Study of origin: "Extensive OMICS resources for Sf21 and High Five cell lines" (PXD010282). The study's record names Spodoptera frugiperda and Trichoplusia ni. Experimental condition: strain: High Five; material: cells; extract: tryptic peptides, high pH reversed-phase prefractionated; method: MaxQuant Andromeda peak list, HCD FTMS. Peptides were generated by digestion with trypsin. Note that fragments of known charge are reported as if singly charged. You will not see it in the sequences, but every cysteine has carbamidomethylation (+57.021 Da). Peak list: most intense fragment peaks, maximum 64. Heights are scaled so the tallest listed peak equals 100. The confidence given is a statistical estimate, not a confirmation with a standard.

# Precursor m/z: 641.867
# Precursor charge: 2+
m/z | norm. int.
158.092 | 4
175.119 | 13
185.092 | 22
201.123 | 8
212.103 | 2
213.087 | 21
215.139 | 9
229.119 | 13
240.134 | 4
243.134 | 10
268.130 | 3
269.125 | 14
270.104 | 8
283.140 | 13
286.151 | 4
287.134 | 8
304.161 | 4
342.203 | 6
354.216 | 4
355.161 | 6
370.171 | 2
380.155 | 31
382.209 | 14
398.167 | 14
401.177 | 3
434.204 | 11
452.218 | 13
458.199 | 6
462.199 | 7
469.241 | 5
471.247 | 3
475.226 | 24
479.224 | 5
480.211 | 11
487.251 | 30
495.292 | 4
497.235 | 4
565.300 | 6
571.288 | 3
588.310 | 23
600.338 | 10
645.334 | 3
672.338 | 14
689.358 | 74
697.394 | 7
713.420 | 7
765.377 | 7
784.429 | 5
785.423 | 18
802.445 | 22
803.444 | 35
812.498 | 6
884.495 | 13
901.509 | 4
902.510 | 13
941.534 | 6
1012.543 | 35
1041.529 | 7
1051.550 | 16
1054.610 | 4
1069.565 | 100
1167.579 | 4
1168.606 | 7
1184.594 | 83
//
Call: VELEVILPGEGK, probability 90%
PTMs: none; Chemical formula: C58H99N13O19; Theoretical neutral mass: 1281.7180 Da; Bond coverage: 6 of 11; Precursor neutral mass: 1281.719 Da
Peak assignments: 201.123: a2; 229.119: b2; 342.203: b3; 469.241: y5-H2O; 471.247: b4; 487.251: y5; 600.338: y6; 713.420: y7; 812.498: y8; 941.534: y9; 1054.610: y10